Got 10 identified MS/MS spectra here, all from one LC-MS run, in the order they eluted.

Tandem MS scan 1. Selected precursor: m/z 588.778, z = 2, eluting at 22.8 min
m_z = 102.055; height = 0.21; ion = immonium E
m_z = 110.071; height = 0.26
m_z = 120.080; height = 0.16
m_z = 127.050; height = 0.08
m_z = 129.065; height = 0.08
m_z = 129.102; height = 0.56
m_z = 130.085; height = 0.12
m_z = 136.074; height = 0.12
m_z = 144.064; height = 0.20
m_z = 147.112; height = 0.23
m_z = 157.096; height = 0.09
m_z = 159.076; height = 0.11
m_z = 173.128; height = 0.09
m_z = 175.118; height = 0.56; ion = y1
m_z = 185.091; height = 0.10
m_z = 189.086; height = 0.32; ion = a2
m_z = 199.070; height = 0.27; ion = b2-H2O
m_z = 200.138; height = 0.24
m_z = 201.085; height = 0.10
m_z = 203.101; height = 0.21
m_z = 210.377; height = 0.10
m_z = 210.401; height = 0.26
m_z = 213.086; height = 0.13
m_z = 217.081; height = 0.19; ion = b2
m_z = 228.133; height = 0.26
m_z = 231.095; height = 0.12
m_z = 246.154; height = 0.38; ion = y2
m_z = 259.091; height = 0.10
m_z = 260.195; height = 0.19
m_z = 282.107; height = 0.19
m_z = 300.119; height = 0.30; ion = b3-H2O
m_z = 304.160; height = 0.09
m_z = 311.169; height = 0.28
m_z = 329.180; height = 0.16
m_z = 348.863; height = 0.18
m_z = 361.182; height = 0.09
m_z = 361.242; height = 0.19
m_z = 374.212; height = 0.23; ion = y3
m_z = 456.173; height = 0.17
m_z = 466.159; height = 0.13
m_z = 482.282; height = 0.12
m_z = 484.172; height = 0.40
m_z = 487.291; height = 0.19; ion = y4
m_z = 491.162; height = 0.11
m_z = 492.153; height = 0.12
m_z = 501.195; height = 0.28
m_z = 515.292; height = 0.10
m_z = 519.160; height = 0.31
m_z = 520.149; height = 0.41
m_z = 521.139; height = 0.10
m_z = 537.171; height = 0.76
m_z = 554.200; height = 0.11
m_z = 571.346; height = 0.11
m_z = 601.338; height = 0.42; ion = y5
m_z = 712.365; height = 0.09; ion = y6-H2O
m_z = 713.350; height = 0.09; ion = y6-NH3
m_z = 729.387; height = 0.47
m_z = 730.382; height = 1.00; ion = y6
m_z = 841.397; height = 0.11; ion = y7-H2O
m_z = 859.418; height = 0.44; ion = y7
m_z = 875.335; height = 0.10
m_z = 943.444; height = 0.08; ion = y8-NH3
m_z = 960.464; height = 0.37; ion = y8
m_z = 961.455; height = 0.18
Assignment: DTTEENLQAR [0.99]
PTMs: none | Molecular formula: C46H77N15O21 | Explained intensity: 37% | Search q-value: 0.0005

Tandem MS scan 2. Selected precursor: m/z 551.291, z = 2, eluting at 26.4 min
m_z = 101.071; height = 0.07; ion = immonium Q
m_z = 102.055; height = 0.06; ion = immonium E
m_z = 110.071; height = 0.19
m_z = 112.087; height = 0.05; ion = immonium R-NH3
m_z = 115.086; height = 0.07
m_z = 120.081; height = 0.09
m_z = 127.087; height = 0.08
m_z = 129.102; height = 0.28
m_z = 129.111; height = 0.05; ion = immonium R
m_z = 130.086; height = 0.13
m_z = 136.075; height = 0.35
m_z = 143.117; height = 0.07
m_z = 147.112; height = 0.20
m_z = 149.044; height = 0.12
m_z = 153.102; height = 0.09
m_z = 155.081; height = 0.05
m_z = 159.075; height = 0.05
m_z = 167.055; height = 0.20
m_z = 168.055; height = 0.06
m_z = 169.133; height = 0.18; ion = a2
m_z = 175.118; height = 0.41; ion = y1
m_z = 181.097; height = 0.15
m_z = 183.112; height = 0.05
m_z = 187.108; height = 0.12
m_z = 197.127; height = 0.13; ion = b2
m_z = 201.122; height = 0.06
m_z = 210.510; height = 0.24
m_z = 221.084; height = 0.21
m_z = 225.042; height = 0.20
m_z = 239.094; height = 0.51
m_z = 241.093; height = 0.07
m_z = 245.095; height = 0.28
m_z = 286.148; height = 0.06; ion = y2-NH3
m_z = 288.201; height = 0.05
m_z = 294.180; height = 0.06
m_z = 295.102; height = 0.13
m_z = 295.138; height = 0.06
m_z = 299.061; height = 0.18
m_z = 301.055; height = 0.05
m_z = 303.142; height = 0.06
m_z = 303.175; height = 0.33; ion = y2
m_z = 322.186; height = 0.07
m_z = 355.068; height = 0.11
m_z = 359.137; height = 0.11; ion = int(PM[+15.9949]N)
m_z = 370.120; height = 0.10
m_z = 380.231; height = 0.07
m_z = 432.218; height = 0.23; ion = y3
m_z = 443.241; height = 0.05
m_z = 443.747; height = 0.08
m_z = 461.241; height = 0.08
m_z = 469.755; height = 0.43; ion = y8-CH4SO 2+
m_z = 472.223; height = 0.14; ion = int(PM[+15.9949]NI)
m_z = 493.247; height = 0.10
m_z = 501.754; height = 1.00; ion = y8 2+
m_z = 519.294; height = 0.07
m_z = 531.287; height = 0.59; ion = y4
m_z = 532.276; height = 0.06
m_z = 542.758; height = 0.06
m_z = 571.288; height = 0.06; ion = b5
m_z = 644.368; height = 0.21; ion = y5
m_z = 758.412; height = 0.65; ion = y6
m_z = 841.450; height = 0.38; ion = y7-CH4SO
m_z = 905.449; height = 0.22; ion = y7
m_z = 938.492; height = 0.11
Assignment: VPM[+15.9949]NIVEQR [0.99]
PTMs: oxidation on M3 | Molecular formula: C46H80N14O15S | Explained intensity: 50% | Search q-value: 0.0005

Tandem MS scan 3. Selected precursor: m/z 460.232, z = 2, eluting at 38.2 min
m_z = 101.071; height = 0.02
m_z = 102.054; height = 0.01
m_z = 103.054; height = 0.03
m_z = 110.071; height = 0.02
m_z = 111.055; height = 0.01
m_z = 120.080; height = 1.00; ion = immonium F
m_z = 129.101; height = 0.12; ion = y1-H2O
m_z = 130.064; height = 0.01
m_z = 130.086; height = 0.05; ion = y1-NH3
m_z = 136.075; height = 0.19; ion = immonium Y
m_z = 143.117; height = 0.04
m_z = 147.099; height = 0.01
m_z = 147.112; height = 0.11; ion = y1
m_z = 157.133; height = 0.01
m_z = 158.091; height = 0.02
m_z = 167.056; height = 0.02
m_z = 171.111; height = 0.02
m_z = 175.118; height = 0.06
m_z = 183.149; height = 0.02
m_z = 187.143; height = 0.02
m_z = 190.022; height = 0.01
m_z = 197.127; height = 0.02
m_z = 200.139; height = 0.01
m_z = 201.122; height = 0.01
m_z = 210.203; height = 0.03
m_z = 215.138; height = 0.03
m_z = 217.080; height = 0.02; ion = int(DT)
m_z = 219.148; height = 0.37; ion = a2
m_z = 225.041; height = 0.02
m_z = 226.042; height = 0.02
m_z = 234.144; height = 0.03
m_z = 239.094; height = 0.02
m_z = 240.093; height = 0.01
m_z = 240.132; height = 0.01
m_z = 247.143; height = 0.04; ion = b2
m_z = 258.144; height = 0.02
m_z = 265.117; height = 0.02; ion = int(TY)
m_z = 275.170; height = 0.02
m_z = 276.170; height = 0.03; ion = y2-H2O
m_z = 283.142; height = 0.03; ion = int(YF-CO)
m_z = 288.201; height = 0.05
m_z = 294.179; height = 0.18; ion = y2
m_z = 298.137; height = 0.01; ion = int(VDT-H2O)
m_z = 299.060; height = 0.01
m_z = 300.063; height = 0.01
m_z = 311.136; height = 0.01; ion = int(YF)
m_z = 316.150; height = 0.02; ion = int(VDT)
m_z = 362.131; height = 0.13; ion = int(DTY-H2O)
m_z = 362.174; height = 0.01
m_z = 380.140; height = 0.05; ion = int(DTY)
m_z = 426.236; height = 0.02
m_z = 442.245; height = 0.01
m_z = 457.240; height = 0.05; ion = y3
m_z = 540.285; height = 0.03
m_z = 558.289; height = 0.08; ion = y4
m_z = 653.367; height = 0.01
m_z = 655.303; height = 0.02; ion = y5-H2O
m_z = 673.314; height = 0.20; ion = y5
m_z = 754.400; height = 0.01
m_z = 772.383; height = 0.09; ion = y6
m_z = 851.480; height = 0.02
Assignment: FVDTYFK [0.99]
PTMs: none | Molecular formula: C46H62N8O12 | Explained intensity: 78% | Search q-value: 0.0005

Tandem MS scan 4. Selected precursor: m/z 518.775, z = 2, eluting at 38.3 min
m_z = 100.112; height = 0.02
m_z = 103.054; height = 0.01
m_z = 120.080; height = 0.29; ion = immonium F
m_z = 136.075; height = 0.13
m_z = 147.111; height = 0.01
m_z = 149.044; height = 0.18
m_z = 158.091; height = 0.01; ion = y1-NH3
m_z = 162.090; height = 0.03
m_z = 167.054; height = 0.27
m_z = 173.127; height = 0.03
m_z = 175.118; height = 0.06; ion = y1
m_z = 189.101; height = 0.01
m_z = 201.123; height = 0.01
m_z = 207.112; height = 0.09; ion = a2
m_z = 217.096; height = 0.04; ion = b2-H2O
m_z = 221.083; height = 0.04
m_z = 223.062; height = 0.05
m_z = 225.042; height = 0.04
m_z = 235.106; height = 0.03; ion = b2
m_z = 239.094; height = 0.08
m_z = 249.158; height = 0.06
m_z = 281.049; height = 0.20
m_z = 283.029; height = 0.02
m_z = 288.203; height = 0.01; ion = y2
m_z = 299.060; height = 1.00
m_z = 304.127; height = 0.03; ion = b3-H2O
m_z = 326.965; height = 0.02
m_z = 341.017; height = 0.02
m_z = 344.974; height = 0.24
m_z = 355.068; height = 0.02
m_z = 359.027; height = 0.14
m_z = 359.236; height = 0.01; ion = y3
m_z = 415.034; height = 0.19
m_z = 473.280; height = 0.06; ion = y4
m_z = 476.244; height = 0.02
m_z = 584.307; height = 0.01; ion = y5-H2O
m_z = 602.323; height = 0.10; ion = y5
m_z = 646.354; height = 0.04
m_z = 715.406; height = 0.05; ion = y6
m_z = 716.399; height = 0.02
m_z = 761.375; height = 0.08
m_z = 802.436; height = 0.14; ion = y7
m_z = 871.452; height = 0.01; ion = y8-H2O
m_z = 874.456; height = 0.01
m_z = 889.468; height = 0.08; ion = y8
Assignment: FSSLENALR [0.99]
PTMs: none | Molecular formula: C45H73N13O15 | Explained intensity: 25% | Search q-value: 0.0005

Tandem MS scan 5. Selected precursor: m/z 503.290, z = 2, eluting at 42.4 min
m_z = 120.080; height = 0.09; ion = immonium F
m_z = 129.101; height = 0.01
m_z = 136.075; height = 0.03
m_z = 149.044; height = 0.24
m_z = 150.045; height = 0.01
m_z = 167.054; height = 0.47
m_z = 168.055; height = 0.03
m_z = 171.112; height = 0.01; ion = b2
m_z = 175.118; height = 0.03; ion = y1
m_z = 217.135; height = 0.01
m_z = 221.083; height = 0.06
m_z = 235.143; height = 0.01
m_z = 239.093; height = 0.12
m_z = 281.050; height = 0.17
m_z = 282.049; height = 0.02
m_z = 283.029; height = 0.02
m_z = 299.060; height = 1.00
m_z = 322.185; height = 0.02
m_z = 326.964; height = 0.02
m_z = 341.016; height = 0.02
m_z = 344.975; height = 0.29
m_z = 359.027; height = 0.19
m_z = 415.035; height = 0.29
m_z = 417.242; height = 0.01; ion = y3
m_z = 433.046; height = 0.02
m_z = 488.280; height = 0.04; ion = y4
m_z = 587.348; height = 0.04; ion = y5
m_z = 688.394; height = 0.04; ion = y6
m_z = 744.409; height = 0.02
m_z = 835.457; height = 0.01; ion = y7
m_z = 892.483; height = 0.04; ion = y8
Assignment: LGFTVAIER [0.90]
PTMs: none | Molecular formula: C46H76N12O13 | Explained intensity: 10% | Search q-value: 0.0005

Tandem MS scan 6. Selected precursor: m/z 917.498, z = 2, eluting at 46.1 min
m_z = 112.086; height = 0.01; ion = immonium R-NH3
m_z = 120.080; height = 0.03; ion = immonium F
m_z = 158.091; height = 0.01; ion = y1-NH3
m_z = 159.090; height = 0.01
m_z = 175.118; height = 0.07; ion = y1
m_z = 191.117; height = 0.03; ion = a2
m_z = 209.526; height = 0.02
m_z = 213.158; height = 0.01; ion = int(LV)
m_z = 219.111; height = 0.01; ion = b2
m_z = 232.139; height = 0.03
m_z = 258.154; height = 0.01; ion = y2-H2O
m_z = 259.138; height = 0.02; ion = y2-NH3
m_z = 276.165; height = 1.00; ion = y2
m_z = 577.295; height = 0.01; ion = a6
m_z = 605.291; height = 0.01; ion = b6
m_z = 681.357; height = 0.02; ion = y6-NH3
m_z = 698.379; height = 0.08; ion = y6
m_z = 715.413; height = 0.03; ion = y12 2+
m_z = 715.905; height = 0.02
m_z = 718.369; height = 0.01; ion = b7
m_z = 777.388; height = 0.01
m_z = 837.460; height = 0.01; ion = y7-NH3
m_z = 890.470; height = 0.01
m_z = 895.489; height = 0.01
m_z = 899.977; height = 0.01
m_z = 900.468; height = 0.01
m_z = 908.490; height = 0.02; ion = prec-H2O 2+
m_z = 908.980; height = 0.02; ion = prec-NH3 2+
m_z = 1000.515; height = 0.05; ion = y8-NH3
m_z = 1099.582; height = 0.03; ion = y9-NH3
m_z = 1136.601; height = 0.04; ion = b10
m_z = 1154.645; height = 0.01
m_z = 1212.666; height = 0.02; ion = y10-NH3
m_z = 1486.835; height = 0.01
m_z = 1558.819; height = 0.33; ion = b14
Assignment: AFGESLLVYRPPIDTR [0.90]
PTMs: none | Molecular formula: C84H132N22O24 | Explained intensity: 92% | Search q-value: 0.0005

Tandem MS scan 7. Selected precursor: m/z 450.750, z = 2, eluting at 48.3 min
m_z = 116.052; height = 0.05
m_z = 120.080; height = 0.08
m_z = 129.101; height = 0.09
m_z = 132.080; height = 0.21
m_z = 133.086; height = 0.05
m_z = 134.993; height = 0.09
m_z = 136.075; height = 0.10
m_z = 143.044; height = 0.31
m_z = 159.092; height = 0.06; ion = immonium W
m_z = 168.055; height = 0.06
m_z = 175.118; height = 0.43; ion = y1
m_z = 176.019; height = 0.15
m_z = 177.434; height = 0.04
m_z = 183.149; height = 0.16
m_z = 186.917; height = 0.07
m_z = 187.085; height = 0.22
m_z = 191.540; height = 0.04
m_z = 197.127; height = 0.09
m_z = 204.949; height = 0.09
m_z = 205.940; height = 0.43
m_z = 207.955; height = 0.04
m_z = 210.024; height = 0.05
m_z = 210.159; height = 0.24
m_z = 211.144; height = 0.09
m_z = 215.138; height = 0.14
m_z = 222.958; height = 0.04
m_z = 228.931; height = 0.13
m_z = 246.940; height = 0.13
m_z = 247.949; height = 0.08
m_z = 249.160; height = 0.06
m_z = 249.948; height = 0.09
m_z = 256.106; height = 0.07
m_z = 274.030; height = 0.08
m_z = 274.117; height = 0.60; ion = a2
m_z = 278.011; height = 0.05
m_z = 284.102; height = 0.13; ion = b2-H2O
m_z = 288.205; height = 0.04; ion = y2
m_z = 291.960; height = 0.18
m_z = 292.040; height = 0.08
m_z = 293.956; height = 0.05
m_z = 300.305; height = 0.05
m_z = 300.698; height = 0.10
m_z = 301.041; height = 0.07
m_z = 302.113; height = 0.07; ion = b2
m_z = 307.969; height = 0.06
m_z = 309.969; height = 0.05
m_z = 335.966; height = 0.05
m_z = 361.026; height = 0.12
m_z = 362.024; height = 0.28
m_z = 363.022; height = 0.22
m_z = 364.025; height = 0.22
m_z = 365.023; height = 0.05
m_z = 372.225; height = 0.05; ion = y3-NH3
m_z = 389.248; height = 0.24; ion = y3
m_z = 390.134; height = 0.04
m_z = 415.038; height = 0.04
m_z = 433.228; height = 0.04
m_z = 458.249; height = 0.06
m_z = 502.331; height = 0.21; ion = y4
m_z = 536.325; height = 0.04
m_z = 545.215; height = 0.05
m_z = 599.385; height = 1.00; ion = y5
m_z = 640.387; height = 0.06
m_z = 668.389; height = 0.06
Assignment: DWPLTLR [0.95]
PTMs: none | Molecular formula: C42H65N11O11 | Explained intensity: 34% | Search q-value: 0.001

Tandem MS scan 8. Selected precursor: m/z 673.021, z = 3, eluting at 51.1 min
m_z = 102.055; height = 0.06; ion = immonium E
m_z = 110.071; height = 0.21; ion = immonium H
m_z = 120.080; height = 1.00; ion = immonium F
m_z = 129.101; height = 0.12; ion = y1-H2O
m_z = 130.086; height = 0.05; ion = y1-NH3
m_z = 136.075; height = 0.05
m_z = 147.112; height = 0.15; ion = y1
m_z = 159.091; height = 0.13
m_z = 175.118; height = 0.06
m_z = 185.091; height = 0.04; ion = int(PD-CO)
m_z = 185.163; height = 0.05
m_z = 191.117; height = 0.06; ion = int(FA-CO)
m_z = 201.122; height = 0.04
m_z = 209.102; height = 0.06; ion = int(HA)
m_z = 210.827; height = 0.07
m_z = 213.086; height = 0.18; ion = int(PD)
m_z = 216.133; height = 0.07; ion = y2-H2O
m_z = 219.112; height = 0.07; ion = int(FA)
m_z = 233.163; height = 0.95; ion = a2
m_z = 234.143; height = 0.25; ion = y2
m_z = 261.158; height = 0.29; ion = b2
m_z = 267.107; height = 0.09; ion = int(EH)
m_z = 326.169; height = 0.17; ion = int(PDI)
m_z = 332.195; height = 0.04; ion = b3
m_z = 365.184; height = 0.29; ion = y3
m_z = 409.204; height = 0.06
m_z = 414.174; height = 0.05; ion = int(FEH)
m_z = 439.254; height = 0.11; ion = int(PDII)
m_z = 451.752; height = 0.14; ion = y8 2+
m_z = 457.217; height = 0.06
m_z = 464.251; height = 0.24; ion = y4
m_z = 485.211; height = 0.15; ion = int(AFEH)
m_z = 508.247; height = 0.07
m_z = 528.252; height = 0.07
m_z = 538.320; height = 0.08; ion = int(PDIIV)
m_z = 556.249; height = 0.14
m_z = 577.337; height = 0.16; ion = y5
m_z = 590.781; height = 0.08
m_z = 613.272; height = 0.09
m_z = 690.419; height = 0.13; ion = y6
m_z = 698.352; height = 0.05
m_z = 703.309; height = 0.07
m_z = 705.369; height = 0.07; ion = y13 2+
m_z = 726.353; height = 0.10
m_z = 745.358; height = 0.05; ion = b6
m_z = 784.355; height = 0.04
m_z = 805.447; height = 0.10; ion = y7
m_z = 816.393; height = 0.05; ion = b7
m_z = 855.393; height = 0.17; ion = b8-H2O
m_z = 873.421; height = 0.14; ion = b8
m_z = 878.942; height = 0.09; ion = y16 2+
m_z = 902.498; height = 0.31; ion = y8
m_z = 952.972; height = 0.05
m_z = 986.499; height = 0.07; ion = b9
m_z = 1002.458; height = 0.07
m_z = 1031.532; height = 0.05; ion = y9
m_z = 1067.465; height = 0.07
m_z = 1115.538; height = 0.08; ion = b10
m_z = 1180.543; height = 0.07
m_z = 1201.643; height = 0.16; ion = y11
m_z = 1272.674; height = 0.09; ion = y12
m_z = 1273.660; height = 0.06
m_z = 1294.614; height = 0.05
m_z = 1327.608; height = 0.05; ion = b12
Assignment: LFAFEHAGIEPDIIVMSK [0.99]
PTMs: none | Molecular formula: C94H145N21O26S | Explained intensity: 81% | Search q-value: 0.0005

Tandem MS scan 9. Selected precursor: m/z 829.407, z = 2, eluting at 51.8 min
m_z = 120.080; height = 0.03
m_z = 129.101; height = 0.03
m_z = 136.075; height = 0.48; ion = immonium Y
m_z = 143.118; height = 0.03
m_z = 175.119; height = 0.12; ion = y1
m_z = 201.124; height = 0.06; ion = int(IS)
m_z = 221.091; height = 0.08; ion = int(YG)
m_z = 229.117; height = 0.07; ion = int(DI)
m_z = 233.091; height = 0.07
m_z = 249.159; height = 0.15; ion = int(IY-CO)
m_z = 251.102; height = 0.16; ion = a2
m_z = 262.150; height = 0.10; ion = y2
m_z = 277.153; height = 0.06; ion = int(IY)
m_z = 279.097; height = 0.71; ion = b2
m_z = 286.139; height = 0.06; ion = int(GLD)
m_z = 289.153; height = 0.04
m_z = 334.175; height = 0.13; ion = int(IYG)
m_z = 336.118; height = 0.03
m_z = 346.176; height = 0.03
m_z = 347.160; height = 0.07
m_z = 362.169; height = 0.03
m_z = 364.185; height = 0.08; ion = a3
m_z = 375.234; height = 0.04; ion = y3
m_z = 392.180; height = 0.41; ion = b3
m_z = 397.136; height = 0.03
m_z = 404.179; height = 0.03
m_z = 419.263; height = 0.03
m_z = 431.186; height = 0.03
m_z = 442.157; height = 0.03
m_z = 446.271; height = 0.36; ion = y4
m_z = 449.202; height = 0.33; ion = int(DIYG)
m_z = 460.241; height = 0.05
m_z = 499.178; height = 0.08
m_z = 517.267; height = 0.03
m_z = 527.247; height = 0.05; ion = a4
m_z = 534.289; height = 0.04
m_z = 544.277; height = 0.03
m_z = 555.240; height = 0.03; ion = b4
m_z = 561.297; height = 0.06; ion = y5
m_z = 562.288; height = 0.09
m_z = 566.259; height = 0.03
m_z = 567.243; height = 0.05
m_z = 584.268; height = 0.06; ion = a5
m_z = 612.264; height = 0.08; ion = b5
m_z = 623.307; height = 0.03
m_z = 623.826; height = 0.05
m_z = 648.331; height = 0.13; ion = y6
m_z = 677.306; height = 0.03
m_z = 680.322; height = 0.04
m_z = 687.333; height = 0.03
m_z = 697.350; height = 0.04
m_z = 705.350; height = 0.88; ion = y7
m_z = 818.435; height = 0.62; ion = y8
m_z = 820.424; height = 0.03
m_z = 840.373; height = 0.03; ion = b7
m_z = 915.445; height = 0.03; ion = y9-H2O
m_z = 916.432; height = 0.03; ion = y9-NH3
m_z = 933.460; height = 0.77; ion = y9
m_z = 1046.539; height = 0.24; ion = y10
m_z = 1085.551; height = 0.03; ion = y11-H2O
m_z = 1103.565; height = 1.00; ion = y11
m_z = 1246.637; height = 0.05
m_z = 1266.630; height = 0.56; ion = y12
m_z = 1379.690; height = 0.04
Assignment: YDIYGLDIGSDAISR [0.99]
PTMs: none | Molecular formula: C73H112N18O26 | Explained intensity: 87% | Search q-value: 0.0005

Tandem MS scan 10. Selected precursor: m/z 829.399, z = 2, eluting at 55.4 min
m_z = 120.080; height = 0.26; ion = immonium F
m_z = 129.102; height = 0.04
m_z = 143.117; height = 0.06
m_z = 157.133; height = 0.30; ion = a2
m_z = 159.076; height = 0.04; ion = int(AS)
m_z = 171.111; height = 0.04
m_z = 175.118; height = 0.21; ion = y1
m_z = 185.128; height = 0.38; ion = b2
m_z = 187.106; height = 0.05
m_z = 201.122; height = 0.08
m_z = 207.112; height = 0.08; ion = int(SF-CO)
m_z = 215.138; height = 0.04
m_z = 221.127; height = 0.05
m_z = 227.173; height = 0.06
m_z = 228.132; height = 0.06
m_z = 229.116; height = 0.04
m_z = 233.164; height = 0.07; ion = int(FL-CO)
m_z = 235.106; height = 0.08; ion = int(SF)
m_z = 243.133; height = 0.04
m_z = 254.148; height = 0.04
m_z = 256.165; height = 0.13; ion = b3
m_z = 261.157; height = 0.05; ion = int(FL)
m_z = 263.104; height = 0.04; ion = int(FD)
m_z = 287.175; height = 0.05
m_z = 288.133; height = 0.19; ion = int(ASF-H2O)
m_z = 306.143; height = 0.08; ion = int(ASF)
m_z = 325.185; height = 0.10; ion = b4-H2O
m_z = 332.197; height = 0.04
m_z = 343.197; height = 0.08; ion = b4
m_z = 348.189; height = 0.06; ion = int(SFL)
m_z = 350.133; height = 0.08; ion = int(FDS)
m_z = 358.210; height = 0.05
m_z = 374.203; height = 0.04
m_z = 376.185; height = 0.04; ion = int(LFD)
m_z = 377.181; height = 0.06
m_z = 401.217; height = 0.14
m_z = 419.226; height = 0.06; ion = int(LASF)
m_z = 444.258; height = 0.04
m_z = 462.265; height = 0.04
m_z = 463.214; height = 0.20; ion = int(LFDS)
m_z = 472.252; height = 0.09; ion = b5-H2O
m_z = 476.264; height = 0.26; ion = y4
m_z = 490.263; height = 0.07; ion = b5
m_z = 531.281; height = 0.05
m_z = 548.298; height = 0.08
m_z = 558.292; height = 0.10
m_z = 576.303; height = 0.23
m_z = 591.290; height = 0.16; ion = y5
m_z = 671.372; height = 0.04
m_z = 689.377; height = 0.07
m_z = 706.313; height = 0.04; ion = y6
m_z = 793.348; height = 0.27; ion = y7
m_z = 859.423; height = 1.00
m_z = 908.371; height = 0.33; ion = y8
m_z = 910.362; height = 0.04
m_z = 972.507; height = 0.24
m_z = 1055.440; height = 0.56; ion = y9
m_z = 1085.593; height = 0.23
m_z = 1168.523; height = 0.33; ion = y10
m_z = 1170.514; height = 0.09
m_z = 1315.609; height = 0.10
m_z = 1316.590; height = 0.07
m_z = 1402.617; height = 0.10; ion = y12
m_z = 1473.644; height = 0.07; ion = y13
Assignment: ALASFLFDSDDAMVR [0.99]
PTMs: none | Molecular formula: C73H112N18O24S | Explained intensity: 59% | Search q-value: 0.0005

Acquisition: Enzymatic digestion was performed using trypsin. The mass spectrometer used for acquisition was Q Exactive HF-X.